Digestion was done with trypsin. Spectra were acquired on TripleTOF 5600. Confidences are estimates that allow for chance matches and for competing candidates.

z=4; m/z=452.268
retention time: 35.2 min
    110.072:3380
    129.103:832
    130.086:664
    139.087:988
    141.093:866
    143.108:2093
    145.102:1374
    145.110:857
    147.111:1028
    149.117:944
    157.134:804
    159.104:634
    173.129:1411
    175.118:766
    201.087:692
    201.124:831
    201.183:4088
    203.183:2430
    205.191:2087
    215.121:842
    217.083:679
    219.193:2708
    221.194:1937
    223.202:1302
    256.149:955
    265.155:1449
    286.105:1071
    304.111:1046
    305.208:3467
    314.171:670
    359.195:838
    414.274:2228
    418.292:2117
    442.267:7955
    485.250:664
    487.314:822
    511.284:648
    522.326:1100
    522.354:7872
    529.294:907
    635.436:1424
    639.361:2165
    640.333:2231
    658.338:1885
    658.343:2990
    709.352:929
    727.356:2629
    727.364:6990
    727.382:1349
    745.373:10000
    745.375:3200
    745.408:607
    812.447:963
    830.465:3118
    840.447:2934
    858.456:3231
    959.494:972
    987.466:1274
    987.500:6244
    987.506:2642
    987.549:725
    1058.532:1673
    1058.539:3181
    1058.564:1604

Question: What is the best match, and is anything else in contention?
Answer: (+304.21)-HSESLEALLAK(+304.21)
Reliability: very high

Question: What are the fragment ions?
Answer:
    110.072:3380 imm. H
    129.103:832 unknown
    130.086:664 unknown
    139.087:988 unknown
    141.093:866 unknown
    143.108:2093 unknown
    145.102:1374 unknown
    145.110:857 unknown
    147.111:1028 unknown
    149.117:944 unknown
    157.134:804 unknown
    159.104:634 unknown
    173.129:1411 int(SL-28)
    175.118:766 unknown
    201.087:692 int(EA)
    201.124:831 int(SL)
    201.183:4088 unknown
    203.183:2430 unknown
    205.191:2087 unknown
    215.121:842 unknown
    217.083:679 int(SE)
    219.193:2708 unknown
    221.194:1937 unknown
    223.202:1302 unknown
    256.149:955 b2-18^2+
    265.155:1449 b2^2+
    286.105:1071 unknown
    304.111:1046 int(SES)
    305.208:3467 unknown
    314.171:670 int(LEA)
    359.195:838 unknown
    414.274:2228 a1
    418.292:2117 unknown
    442.267:7955 b1
    485.250:664 b6-18^2+
    487.314:822 unknown
    511.284:648 unknown
    522.326:1100 unknown
    522.354:7872 y2
    529.294:907 unknown
    635.436:1424 y3
    639.361:2165 unknown
    640.333:2231 b3-18
    658.338:1885 unknown
    658.343:2990 b3
    709.352:929 unknown
    727.356:2629 unknown
    727.364:6990 b4-18
    727.382:1349 unknown
    745.373:10000 unknown
    745.375:3200 b4
    745.408:607 unknown
    812.447:963 unknown
    830.465:3118 a5
    840.447:2934 b5-18
    858.456:3231 b5
    959.494:972 unknown
    987.466:1274 unknown
    987.500:6244 unknown
    987.506:2642 b6
    987.549:725 unknown
    1058.532:1673 unknown
    1058.539:3181 b7
    1058.564:1604 unknown

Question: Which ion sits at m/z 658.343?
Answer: Ion b3 is the peak at m/z 658.343: the first 3 residues (HSE), charge 1+.

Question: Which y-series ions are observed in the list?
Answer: y2 and y3.

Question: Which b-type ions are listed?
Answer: b1, b2, b3, b4, b5, b6 and b7.

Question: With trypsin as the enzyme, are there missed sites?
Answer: It has none.